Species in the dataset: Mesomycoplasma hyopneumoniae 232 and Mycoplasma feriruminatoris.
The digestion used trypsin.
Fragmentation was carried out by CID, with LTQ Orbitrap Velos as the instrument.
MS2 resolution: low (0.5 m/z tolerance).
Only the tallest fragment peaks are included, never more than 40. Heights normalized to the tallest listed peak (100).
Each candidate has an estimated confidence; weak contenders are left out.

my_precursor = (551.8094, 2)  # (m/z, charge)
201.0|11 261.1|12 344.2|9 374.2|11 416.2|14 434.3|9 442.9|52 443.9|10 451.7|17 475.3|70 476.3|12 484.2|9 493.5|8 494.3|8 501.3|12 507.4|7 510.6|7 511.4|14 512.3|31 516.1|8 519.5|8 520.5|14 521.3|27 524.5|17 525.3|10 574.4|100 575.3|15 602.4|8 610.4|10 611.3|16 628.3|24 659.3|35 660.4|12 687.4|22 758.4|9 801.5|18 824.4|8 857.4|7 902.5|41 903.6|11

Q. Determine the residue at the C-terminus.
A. Lysine, written K.

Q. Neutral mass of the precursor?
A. 1101.604 Da [(m/z − 1.00728) × 2].

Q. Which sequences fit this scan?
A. AETNIVTINK (prob. 0.99)

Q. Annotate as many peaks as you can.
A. 261.1 y2; 374.2 y3; 475.3 y4; 574.4 y5; 687.4 y6; 344.2 y6²⁺; 801.5 y7; 902.5 y8; 451.7 y8²⁺; 516.1 y9²⁺; 201.0 b2; 416.2 b4; 628.3 b6; 442.9 y8-H2O²⁺; 507.4 y9-H2O²⁺; 512.3 b5-NH3; 610.4 b6-H2O; 611.3 b6-NH3; 824.4 b8-H2O; 501.3 a5; 476.3 y4 M+1; 575.3 y5 M+1; 903.6 y8 M+1

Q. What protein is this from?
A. Hemolysin (hlyC, Q5ZZP4, Mesomycoplasma hyopneumoniae), residues 337 to 346.

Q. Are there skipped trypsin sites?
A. Count: 0.

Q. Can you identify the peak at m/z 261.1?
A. Identity of m/z 261.1: y2 - the last 2 residues (NK), charge 1+.